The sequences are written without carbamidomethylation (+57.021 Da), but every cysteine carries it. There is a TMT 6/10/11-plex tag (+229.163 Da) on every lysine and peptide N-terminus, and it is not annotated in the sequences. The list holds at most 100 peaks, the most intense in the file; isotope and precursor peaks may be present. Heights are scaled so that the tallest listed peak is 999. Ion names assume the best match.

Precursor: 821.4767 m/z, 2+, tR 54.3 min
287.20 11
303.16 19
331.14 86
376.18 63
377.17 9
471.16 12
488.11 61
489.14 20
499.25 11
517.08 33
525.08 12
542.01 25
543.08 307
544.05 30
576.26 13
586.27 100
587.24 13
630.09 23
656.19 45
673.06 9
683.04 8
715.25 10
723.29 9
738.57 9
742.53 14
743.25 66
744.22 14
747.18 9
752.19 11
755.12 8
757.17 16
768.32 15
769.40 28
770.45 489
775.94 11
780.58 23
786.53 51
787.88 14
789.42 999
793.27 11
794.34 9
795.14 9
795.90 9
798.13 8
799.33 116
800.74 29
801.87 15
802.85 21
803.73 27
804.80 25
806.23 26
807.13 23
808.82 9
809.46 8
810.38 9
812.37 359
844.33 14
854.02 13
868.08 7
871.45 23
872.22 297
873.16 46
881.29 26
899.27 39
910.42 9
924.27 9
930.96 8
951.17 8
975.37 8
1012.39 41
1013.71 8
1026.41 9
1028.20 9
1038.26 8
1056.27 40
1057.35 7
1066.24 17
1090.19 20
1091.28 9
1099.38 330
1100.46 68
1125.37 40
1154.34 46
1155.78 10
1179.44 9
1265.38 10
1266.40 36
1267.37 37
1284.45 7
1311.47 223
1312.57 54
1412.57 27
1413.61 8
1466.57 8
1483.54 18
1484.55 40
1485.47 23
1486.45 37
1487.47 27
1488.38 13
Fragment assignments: 331.14 -> b1 | 376.18 -> y1 | 377.17 -> y1 M+1 | 543.08 -> b3 | 544.05 -> b3 M+1 | 586.27 -> y3 | 587.24 -> y3 M+1 | 630.09 -> b4 | 743.25 -> b5 | 744.22 -> b5 M+1 | 770.45 -> y5 | 812.37 -> precursor-H2O++ | 872.22 -> b6 | 873.16 -> b6 M+1 | 881.29 -> y6-H2O | 899.27 -> y6 | 1012.39 -> y7 | 1056.27 -> b8 | 1057.35 -> b8 M+1 | 1099.38 -> y8 | 1100.46 -> y8 M+1 | 1125.37 -> a9 | 1266.40 -> b10 | 1311.47 -> y10 | 1312.57 -> y10 M+1
Candidate sequences:
* TPDSLEPSPLK (near certain)
Molecular formula: C68[13C]8H126N14[15N]2O23
Monoisotopic mass: 1640.9391 Da
Precursor error: -0.1 ppm
Intensity explained: 54%
Backbone bonds with an ion: 7 of 10
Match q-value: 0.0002
Protein: Ankyrin-2 (Ank2, Q8C8R3)
Taxon: Mus musculus
Neutral mass: 1640.939 Da

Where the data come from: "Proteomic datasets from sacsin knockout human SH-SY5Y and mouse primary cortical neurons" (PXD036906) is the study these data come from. The sample was taken from Mus musculus. Enzyme used for proteolysis: trypsin. Fragment ions were generated by CID. Low-resolution MS/MS; allow 0.5 m/z on fragment masses.